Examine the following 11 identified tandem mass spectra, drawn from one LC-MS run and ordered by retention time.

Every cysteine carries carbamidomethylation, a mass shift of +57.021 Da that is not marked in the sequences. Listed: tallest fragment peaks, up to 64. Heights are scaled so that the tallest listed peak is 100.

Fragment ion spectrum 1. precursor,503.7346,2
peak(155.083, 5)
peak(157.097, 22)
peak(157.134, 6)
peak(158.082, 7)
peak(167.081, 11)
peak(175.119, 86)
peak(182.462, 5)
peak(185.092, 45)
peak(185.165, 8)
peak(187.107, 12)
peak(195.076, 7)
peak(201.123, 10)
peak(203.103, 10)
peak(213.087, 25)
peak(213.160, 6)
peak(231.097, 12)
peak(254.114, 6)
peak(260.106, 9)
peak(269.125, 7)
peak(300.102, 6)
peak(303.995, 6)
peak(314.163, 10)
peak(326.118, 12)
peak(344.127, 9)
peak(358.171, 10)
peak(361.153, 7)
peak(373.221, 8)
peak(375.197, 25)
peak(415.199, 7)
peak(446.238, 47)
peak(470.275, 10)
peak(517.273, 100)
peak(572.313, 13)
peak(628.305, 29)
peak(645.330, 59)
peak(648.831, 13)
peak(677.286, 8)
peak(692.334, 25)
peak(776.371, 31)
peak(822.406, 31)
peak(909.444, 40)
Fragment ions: y1 +R = 175.12, y3 +AE = 375.20, y4 +A = 446.24, y5 +A = 517.27, y6 +Q = 645.33, y7 +M = 776.37, b2 +ET = 231.10, y3-17 = 358.17, y6-17 = 628.31, y6-18(2+) = 314.16, b2-18 = 213.09, b3-18 = 344.13, a2 = 203.10, int MQ = 260.11, int TMQ = 361.15
Top candidate: ETMQAAAER
Estimated probability: 99%
Also possible: n/a
Modifications: none; Elemental formula: C39H67N13O16S; Explained intensity: 58%; Cleavages seen: 6 of 8; Protein match: Chromosome partition protein Smc (smc, Q5LNH7); Protein's organism: Ruegeria pomeroyi

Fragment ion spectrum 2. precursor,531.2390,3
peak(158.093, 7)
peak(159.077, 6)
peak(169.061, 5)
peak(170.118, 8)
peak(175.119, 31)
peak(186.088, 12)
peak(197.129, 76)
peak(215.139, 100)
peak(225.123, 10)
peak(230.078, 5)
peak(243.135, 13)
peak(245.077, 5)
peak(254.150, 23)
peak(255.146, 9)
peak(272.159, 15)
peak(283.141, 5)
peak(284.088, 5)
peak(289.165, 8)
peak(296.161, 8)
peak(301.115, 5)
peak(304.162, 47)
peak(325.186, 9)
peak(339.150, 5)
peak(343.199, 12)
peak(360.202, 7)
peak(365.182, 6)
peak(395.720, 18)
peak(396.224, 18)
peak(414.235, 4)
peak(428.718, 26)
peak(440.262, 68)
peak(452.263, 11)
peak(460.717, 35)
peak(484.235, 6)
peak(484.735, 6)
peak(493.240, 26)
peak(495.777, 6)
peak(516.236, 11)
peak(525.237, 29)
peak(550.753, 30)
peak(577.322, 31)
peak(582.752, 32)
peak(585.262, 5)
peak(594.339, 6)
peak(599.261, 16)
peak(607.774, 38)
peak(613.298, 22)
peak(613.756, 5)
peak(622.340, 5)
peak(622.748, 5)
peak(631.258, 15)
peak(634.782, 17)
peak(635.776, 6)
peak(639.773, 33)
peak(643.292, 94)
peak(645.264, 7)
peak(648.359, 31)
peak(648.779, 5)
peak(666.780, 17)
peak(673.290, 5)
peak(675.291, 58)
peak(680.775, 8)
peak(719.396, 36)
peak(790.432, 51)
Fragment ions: y1 +R = 175.12, y2 +E = 304.16, y5(2+) +PM[+15.9949]E = 339.15, y7(2+) +SR = 460.72, y8(2+) +E = 525.24, y9(2+) +D = 582.75, y10(2+) +N = 639.77, y11(2+) +A = 675.29, b2 +EI = 243.14, y1-17 = 158.09, y5-64 = 613.30, y7-64(2+) = 428.72, y8-64(2+) = 493.24, y8-18(2+) = 516.24, y9-64(2+) = 550.75, y10-64(2+) = 607.77, y10-17(2+) = 631.26, y11-64(2+) = 643.29, y11-17(2+) = 666.78, b2-18 = 225.12, b3-18 = 296.16, b11-18(2+) = 635.78, a2 = 215.14, int AND = 301.12
Top candidate: EIANDESRPM[+15.9949]EER
Estimated probability: 99%
Also possible: n/a
Modifications: oxidation on M10; Elemental formula: C62H102N20O27S; Explained intensity: 54%; Cleavages seen: 8 of 12; Protein match: Small ribosomal subunit protein uS14 (rpsN, Q5LW45); Protein's organism: Ruegeria pomeroyi
Likely interfering peptide: ASIAAAHPAPR, charge 2, m/z 531.30; its peaks: b2 = 159.08, b3 = 272.16, b4 = 343.20, b5 = 414.24, y4 = 440.26, y5 = 577.32, y6 = 648.36, y7 = 719.40, y8 = 790.43

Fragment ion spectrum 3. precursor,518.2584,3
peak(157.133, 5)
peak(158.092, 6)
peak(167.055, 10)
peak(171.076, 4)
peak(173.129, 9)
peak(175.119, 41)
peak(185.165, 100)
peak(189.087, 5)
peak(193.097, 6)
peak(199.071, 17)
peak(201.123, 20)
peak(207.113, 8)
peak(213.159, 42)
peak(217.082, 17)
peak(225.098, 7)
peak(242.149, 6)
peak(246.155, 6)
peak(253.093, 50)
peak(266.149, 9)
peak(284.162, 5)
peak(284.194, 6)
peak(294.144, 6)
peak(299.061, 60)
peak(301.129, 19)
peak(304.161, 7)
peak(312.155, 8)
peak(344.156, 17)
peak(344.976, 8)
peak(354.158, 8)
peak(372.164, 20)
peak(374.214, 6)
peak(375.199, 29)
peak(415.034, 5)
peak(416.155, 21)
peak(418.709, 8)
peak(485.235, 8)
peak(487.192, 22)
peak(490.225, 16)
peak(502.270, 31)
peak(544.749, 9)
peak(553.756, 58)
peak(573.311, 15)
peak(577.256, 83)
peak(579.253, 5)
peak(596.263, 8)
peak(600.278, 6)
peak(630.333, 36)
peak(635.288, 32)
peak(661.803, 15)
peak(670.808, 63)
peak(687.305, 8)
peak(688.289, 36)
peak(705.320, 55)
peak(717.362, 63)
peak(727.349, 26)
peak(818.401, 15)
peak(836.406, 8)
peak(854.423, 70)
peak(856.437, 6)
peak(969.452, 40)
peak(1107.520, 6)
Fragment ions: y1 +R = 175.12, y2 +A = 246.16, y3 +Q = 374.21, y5 +GA = 502.27, y6 +A = 573.31, y7 +G = 630.33, y8 +S = 717.36, y9 +H = 854.42, y10 +D = 969.45, y10(2+) = 485.24, y11(2+) +H = 553.76, y12(2+) +Y = 635.29, y13(2+) +A = 670.81, y14(2+) +L = 727.35, b2 +VL = 213.16, b3 +A = 284.19, b7 = 836.41, b7(2+) = 418.71, y1-17 = 158.09, y11-18(2+) = 544.75, y13-18(2+) = 661.80, b7-18 = 818.40, a2 = 185.17, int HS = 225.10, int HD = 253.09, int YH = 301.13, int AYH = 372.16, int YHD = 416.16, int AYHD = 487.19
Top candidate: VLAYHDHSGAGAQAR
Estimated probability: 99%
Also possible: n/a
Modifications: none; Elemental formula: C66H101N23O21; Explained intensity: 63%; Cleavages seen: 13 of 14; Protein match: Ribosomal RNA small subunit methyltransferase I (rsmI, Q5LWE3); Protein's organism: Ruegeria pomeroyi
Likely interfering peptide: ESIQSDAER, charge 2, m/z 517.74; its peaks: b2 = 217.08, y2 = 304.16, y3 = 375.20, y4 = 490.23, y5 = 577.26, y6 = 705.32

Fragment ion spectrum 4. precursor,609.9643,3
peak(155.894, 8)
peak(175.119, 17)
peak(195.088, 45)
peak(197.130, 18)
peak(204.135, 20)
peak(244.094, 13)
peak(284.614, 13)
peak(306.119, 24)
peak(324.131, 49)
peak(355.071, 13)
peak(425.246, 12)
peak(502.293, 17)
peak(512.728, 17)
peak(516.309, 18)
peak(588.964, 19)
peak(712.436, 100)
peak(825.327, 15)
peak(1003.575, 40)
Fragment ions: y2 +GK = 204.14, y5 +LAQ = 516.31, y7 +PV = 712.44, y8(2+) +H = 425.25, y10 +PG = 1003.58, y10(2+) = 502.29, b2 +HG = 195.09, b3 +E = 324.13, b5(2+) +PM[+15.9949] = 284.61, b7 +QE = 825.33, b3-18 = 306.12, int PV = 197.13
Top candidate: HGEPM[+15.9949]QEPGHPVLAQGK
Estimated probability: 99%
Also possible: n/a
Modifications: oxidation on M5; Elemental formula: C78H122N24O25S; Explained intensity: 81%; Cleavages seen: 8 of 16; Protein match: Carbon monoxide dehydrogenase, large subunit (coxL-1, Q5LT95); Protein's organism: Ruegeria pomeroyi

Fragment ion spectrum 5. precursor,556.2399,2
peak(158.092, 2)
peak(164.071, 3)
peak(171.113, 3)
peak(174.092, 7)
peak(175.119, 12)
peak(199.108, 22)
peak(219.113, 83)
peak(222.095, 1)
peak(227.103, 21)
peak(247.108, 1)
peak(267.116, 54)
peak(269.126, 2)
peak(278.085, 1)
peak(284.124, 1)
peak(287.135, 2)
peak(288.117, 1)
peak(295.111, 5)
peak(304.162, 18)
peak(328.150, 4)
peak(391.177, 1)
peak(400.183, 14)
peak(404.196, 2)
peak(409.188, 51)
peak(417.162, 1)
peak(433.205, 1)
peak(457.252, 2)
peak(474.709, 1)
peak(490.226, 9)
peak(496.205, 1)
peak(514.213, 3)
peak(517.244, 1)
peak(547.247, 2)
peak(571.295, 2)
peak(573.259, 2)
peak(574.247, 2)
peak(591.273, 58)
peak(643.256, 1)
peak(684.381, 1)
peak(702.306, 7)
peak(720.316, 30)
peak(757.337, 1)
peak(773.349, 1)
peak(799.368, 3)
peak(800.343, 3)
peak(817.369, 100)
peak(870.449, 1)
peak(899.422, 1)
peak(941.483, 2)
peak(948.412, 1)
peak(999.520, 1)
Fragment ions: y1 +R = 175.12, y2 +E = 304.16, y3 +E = 433.21, y4 +G = 490.23, y5 +T = 591.27, y6 +E = 720.32, y7 +P = 817.37, y7(2+) = 409.19, y8 +M = 948.41, y8(2+) = 474.71, b2 +YM = 295.11, y1-17 = 158.09, y2-17 = 287.14, y5-18 = 573.26, y5-17 = 574.25, y6-18 = 702.31, y7-17 = 800.34, y7-18(2+) = 400.18, a2 = 267.12, int PE-28 = 199.11, int PE = 227.10, int ETG = 288.12, int PET = 328.15, int ETGE = 417.16, int PETGE = 514.21, int PETGEE = 643.26
Top candidate: YMPETGEER
Estimated probability: 99%
Also possible: n/a
Modifications: none; Elemental formula: C46H70N12O18S; Explained intensity: 78%; Cleavages seen: 8 of 8; Protein match: phosphoenolpyruvate--protein phosphotransferase (SPO3034, Q5LP18); Protein's organism: Ruegeria pomeroyi
Likely interfering peptide: VAAADLNGQPR, charge 2, m/z 556.30; its peaks: b2 = 171.11, y4 = 457.25, y5 = 571.30, y6 = 684.38, y8 = 870.45, y9 = 941.48

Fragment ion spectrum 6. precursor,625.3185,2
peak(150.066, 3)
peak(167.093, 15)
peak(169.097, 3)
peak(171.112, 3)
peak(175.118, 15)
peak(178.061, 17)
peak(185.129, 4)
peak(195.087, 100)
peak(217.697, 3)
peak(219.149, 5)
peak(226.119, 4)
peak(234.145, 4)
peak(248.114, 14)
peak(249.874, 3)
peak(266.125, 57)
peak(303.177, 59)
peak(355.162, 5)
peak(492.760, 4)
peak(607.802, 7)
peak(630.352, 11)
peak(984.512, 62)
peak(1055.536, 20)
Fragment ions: y1 +R = 175.12, y2 +Q = 303.18, y5 +LVD = 630.35, y8 +PQE = 984.51, y8(2+) = 492.76, y9 +A = 1055.54, b2 +GH = 195.09, b3 +A = 266.13, b3-18 = 248.11, a2 = 167.09, int AP = 169.10, int PQ = 226.12, int PQE = 355.16
Top candidate: GHAPQELVDQR
Estimated probability: 99%
Also possible: n/a
Modifications: none; Elemental formula: C52H84N18O18; Explained intensity: 88%; Cleavages seen: 5 of 10; Protein match: Multidrug resistance protein MdtA-like barrel-sandwich hybrid domain-containing protein (SPO0111, Q5LWQ4); Protein's organism: Ruegeria pomeroyi

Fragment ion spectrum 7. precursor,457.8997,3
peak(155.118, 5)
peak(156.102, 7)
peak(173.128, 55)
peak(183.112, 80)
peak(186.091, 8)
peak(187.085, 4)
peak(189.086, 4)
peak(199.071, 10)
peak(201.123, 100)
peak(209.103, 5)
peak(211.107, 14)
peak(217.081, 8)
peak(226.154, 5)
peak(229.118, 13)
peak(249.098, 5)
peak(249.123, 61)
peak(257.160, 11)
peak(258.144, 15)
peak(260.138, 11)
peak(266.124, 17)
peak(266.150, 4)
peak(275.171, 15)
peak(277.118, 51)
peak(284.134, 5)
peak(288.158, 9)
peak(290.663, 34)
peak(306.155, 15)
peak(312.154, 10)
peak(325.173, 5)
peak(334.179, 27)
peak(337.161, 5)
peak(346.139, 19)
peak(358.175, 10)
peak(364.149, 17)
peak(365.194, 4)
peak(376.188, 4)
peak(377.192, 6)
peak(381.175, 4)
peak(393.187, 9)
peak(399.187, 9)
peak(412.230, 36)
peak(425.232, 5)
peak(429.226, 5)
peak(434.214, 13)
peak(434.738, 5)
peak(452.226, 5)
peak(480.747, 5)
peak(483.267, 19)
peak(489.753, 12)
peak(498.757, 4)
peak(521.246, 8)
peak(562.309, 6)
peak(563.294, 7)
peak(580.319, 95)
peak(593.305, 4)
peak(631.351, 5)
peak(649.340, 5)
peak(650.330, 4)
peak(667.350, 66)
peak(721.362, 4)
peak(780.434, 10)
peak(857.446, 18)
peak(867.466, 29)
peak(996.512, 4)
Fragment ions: y2 +QK = 275.17, y3 +H = 412.23, y4 +A = 483.27, y5 +P = 580.32, y5(2+) = 290.66, y6 +S = 667.35, y6(2+) = 334.18, y7 +L = 780.43, y8 +S = 867.47, y9 +E = 996.51, y9(2+) = 498.76, b2 +EV = 229.12, b3 +F = 376.19, y2-18 = 257.16, y2-17 = 258.14, y5-17 = 563.29, y6-18 = 649.34, y6-17 = 650.33, y6-18(2+) = 325.17, y8-18(2+) = 425.23, y9-18(2+) = 489.75, b2-18 = 211.11, b3-18 = 358.18, a2 = 201.12, parent-17(3+) = 452.23, int ES-28 = 189.09, int ES-18 = 199.07, int AH = 209.10, int ES = 217.08, int FE-28 = 249.12, int HQ = 266.12, int FE = 277.12, int PAH = 306.16, int AHQ = 337.16, int FES-18 = 346.14, int FES = 364.15, int SPAH = 393.19, int PAHQ = 434.21
Top candidate: EVFESLSPAHQK
Estimated probability: 99%
Also possible: n/a
Modifications: none; Elemental formula: C61H94N16O20; Explained intensity: 73%; Cleavages seen: 9 of 11; Protein match: Bacterial extracellular solute-binding protein, family 7 (SPO2573, Q5LQB9); Protein's organism: Ruegeria pomeroyi

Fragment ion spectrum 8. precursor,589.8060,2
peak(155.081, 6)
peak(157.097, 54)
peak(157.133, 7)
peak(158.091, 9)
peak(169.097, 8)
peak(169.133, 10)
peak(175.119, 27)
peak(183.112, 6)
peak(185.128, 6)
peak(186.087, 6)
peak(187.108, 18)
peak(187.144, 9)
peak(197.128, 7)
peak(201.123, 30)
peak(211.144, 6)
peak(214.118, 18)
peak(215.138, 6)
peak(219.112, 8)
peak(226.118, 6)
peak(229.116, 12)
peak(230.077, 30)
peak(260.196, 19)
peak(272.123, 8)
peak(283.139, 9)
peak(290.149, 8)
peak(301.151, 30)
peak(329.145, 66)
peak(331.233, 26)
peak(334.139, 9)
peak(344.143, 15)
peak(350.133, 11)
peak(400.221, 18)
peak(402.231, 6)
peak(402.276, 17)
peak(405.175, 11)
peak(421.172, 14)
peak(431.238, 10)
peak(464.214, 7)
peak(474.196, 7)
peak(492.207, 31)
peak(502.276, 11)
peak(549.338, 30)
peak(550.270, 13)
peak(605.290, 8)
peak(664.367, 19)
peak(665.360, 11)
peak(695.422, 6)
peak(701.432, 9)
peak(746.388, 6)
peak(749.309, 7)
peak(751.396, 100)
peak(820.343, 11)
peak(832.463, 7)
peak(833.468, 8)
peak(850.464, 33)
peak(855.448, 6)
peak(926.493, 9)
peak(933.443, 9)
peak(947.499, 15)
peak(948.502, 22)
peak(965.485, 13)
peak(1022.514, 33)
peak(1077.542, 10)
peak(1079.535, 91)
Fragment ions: y2 +IK = 260.20, y3 +A = 331.23, y5 +FA = 549.34, y6 +D = 664.37, y7 +S = 751.40, y8 +V = 850.46, y9 +D = 965.49, y10 +G = 1022.51, y11 +G = 1079.54, b2 +VG = 157.10, b3 +G = 214.12, b4 +D = 329.15, a4 = 301.15, int AI-28 = 157.13, int VS-18 = 169.10, int AI = 185.13, int VS = 187.11, int FA = 219.11, int GGD = 230.08, int GDV = 272.12, int FAA = 290.15, int DFA = 334.14, int SDF = 350.13, int DFAA = 405.18, int SDFA = 421.17
Top candidate: VGGDVSDFAAIK
Estimated probability: 99%
Also possible: n/a
Modifications: none; Elemental formula: C52H83N13O18; Explained intensity: 61%; Cleavages seen: 9 of 11; Protein match: Major capsid protein, HK97 family (SPO2261, Q5LR69); Protein's organism: Ruegeria pomeroyi

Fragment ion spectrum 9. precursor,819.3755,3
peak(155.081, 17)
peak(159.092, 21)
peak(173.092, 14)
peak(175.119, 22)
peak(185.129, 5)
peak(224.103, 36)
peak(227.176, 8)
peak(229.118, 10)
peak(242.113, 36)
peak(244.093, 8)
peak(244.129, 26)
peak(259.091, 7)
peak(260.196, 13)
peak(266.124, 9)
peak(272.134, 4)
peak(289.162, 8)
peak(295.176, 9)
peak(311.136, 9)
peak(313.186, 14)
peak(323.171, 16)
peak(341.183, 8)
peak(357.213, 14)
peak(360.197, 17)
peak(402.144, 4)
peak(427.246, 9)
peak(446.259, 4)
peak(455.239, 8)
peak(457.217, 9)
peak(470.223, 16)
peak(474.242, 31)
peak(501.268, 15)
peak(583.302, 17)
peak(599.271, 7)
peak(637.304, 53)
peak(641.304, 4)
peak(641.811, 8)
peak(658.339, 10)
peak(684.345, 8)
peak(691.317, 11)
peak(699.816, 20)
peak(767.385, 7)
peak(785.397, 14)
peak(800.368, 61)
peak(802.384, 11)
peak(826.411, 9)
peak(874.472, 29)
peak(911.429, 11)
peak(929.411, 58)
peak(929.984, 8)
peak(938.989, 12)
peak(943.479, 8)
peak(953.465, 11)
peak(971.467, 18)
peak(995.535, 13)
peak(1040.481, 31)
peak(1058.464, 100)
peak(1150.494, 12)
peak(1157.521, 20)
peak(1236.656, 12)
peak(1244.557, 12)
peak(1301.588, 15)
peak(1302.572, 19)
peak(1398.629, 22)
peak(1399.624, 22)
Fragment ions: y1 +R = 175.12, y2 +N = 289.16, y3 +A = 360.20, y4 +N = 474.24, y5 +Y = 637.30, y6 +Y = 800.37, y7 +E = 929.41, y8 +E = 1058.46, y9 +V = 1157.52, y10 +S = 1244.56, y11 +G = 1301.59, y12 +P = 1398.63, y12(2+) = 699.82, b4 = 455.24, b5 +Q = 583.30, b6 +T = 684.35, b7 +T = 785.40, b8 +W = 971.47, y2-17 = 272.13, y4-17 = 457.22, b7-18 = 767.39, b8-18 = 953.47, b12-18(2+) = 641.30, a4 = 427.25, a8 = 943.48, int PG = 155.08, int SPG-18 = 224.10, int VE = 229.12, int SPG = 242.11, int GSV = 244.13, int EE = 259.09, int HQ = 266.12, int PGSV = 341.18, int PGSVE = 470.22, int PGSVEE = 599.27, imm W = 159.09, y12 M+1 = 1399.62
Top candidate: IGFHQTTWSPGSVEEYYNANR
Estimated probability: 99%
Also possible: n/a
Modifications: none; Elemental formula: C110H154N30O35; Explained intensity: 70%; Cleavages seen: 17 of 20; Protein match: ATP-dependent Clp protease proteolytic subunit (SPOA0013, Q5LLK9); Protein's organism: Ruegeria pomeroyi

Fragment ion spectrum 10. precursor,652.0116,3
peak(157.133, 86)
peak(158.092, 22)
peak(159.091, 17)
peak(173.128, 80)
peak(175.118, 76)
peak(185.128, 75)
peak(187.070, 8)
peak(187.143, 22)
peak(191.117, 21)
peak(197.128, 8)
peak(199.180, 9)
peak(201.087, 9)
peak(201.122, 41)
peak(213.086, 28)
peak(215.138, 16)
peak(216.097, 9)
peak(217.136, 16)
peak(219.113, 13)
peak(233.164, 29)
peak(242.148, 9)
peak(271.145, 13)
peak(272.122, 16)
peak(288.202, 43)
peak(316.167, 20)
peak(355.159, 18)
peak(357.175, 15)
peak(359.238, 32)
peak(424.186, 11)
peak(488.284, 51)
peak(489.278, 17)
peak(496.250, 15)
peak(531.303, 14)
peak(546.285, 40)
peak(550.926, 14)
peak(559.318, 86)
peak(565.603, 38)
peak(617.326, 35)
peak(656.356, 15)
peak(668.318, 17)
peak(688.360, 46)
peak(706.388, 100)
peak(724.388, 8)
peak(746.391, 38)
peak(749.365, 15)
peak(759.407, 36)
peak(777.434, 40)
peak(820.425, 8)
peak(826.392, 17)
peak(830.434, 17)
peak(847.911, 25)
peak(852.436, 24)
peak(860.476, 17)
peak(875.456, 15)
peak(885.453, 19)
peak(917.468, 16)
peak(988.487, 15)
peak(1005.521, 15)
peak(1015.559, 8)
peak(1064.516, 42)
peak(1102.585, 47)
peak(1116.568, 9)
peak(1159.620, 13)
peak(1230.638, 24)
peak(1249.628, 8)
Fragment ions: y1 +R = 175.12, y2 +L = 288.20, y3 +A = 359.24, y4 +E = 488.28, y5 +A = 559.32, y6 +F = 706.39, y7 +A = 777.43, y9 +DL = 1005.52, y10 +P = 1102.59, y12 +GA = 1230.64, y17(2+) = 885.45, b2 +LA = 185.13, b3 +M = 316.17, b7 = 724.39, b9 +GA = 852.44, b11 +PD = 1064.52, y1-17 = 158.09, y7-18 = 759.41, a2 = 157.13, int IT-28 = 187.14, int AF-28 = 191.12, int IT-18 = 197.13, int AE = 201.09, int PD = 213.09, int IT = 215.14, int AF = 219.11, int AEA = 272.12
Top candidate: LAMITGHGAPDLAFAEALR
Estimated probability: 99%
Also possible: n/a
Modifications: none; Elemental formula: C87H140N24O25S; Explained intensity: 57%; Cleavages seen: 13 of 18; Protein match: Uncharacterized protein (SPO1514, Q5LTA0); Protein's organism: Ruegeria pomeroyi
Likely interfering peptide: ALGDVTVLAAGASAAAAGEAAAK, charge 3, m/z 652.68; its peaks: b3 = 242.15, b4 = 357.18, y6 = 546.29, y7 = 617.33, b7 = 656.36, y8 = 688.36, y10 = 830.43, y11 = 917.47, y14 = 1116.57

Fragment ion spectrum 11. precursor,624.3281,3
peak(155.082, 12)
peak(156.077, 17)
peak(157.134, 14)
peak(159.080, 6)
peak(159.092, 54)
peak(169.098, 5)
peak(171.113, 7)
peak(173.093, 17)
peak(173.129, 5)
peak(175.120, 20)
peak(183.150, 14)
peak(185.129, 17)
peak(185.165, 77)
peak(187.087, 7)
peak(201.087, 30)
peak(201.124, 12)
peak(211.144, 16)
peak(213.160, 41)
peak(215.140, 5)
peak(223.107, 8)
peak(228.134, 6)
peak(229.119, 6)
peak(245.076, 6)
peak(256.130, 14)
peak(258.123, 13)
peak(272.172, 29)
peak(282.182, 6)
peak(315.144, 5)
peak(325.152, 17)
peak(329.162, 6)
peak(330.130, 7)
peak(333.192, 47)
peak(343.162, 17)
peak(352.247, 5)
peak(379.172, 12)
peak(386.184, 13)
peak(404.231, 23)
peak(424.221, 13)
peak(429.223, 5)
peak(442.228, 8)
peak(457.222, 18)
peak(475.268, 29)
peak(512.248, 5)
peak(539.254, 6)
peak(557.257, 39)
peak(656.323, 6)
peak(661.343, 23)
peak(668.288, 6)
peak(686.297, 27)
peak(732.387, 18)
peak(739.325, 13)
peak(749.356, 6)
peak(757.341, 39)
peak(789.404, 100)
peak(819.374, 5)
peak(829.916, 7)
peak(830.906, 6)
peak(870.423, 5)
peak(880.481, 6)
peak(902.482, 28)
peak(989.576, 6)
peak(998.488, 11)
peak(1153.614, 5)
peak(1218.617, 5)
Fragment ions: y2 +WK = 333.19, y3 +A = 404.23, y4 +A = 475.27, y5 +W = 661.34, y6 +A = 732.39, y7 +G = 789.40, y8 +L = 902.48, y16(2+) = 829.92, b2 +IV = 213.16, a2 = 185.17, int PG = 155.08, int AL-28 = 157.13, int LG = 171.11, int EA-28 = 173.09, int AL = 185.13, int EA = 201.09, int DE = 245.08, int PGT = 256.13, int AW = 258.12, int GAW = 315.14, int AWA = 329.16, int PGTS = 343.16, int GAWA = 386.18, int PGTSV = 442.23, int PGTSVD = 557.26, imm W = 159.09
Top candidate: IVPGTSVDEALGAWAAWK
Estimated probability: 90%
Also possible: n/a
Modifications: none; Elemental formula: C87H131N21O25; Explained intensity: 63%; Cleavages seen: 8 of 17; Protein match: Uncharacterized protein (SPO2724, Q5LPX2); Protein's organism: Ruegeria pomeroyi

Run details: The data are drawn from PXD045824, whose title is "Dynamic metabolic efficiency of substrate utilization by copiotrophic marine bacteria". Species in the dataset: Alteromonas macleodii and Ruegeria pomeroyi DSS-3. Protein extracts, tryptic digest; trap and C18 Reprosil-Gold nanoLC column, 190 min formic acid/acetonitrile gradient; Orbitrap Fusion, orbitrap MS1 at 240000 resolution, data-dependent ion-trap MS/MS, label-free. Recorded for this sample: strain: DSS-3; material: cells; medium: acetate. Cleavage enzyme: trypsin. The mass spectrometer used for acquisition was Orbitrap Fusion.